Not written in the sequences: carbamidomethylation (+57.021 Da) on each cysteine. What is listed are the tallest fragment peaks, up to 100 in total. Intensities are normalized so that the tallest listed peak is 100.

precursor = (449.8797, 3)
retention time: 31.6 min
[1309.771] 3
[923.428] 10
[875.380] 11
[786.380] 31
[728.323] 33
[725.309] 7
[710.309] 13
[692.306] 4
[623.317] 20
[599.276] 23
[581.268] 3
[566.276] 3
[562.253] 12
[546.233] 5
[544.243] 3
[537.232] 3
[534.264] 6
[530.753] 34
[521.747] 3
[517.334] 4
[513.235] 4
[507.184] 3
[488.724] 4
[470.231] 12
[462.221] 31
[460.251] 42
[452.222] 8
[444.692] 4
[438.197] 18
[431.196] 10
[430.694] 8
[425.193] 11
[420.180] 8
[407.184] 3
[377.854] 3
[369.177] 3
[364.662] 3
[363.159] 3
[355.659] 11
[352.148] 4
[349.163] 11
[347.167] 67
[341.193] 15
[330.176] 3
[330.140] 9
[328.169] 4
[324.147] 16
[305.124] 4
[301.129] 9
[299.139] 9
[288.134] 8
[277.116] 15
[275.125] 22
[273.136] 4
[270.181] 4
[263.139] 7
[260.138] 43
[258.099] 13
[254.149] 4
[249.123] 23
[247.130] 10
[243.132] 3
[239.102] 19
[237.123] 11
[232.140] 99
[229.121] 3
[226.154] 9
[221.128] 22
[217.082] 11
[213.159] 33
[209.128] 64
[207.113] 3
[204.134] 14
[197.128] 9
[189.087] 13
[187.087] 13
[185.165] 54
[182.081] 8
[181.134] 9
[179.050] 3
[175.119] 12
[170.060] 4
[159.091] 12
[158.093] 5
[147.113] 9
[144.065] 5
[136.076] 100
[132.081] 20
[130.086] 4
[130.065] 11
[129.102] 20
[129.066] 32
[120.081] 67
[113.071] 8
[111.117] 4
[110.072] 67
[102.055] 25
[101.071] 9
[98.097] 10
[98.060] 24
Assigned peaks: imm. H 110.072 | imm. Y 136.076 | y1-NH3 158.093 | imm. W 159.091 | y1 175.119 | y2 232.140 | int HH-CO 247.130 | a2 260.138 | int HY-CO 273.136 | int HH 275.125 | b2 288.134 | int HY 301.129 | int WH 324.147 | y3-NH3 330.140 | y3 347.167 | b5^2 363.159 | b3-H2O 407.184 | b3 425.193 | b6^2 444.692 | y4 460.251 | y7^2 462.221 | y8^2 530.753 | b4-H2O 544.243 | b4 562.253 | y5 623.317 | b5 725.309 | y6 786.380 | y7 923.428
Top candidate: TWHHYYLN[Deamidated]GR (0.99)
Calculated monoisotopic mass: 1346.6156 Da; Mass error: +1.2 ppm; Intensity explained: 44%; Backbone bonds with an ion: 8 of 9; Organism: Homo sapiens; Observed mass: 1346.617 Da; Order taken from the database: T1-W2

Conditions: Species: Homo sapiens. Experimental condition: material: peripheral blood mononuclear cell nuclear extract; treatment: none (nuclear proteome); extract: nuclear extract, FASP digest; method: label-free, SAX fractionation; fraction: SAX pH 4. Fragmentation was carried out by HCD.